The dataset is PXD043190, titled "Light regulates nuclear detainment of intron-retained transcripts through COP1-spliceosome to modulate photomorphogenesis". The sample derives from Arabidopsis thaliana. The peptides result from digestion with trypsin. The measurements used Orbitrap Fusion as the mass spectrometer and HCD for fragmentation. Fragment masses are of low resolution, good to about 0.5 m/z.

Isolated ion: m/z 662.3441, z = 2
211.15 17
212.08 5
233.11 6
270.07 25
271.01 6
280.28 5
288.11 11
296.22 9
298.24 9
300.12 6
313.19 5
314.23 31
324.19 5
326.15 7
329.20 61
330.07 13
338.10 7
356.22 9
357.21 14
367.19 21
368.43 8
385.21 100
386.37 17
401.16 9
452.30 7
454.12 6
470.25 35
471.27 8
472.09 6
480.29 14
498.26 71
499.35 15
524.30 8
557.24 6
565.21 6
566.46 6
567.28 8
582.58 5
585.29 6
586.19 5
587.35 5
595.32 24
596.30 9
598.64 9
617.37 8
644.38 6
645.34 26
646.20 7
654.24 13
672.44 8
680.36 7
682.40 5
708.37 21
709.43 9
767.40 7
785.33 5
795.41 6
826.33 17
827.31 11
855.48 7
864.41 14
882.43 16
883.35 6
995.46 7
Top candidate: SSLPIPTDAIFY
Reliability: near certain, 98%
Formula: C63H94N12O19; Monoisotopic mass: 1322.6758 Da; Precursor error: -1.6 ppm; Residues whose order the peaks leave open: S1-L3, T7-A9, F11-Y12
Fragment assignments: {"385.21": "b4", "498.26": "b5", "329.20": "y2", "470.25": "a5", "270.07": "b3-H2O", "595.32": "b6", "367.19": "b4-H2O", "826.33": "y7", "386.37": "b4 isotope", "882.43": "b9", "499.35": "b5 isotope", "357.21": "a4", "864.41": "b9-H2O", "480.29": "b5-H2O", "827.31": "y7 isotope", "288.11": "b3", "596.30": "b6 isotope", "567.28": "a6", "995.46": "b10", "883.35": "b9 isotope"}